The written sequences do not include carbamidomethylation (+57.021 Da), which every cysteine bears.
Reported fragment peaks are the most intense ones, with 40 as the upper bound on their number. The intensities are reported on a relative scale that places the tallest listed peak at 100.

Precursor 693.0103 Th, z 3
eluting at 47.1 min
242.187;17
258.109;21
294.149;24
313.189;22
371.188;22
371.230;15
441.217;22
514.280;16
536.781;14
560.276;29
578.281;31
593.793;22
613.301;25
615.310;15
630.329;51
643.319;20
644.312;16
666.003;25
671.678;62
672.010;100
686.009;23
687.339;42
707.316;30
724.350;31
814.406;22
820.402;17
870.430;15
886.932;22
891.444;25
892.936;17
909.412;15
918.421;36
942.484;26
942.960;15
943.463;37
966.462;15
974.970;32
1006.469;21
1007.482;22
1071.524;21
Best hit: KLEQMPSKEDAIEHFM(ox)K (confidence 0.99)
Mods: oxidation on M16 | Precursor mass error: +3.4 ppm | Matched intensity: 68% | Cleavages seen: 11 of 16 | Protein's organism: Homo sapiens
Matched peaks:
242.187;17 b2
258.109;21 int(EQ)
294.149;24 y2
313.189;22 int(PSK)
371.188;22 n/a
371.230;15 b3
441.217;22 y3
514.280;16 y4-CH4SO
536.781;14 n/a
560.276;29 n/a
578.281;31 y4
593.793;22 b10(2+)
613.301;25 b5-NH3
615.310;15 n/a
630.329;51 b5
643.319;20 y5-CH4SO
644.312;16 n/a
666.003;25 n/a
671.678;62 precursor-CH4SO(3+)
672.010;100 precursor-CH4SO(3+) 13C
686.009;23 n/a
687.339;42 precursor-NH3(3+)
707.316;30 y5
724.350;31 y12(2+)
814.406;22 n/a
820.402;17 y6
870.430;15 n/a
886.932;22 n/a
891.444;25 y7
892.936;17 n/a
909.412;15 y15-H2O(2+)
918.421;36 y15(2+)
942.484;26 n/a
942.960;15 y16-CH4SO(2+)
943.463;37 n/a
966.462;15 n/a
974.970;32 y16(2+)
1006.469;21 y8
1007.482;22 n/a
1071.524;21 n/a

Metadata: Species sampled: Homo sapiens. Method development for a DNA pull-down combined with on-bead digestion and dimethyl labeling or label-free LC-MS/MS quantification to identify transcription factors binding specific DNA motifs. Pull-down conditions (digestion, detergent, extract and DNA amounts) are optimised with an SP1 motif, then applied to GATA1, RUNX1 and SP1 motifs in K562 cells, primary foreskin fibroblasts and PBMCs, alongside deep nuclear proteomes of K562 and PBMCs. Recorded for this sample: method: label-free. Peptide fragmentation: HCD.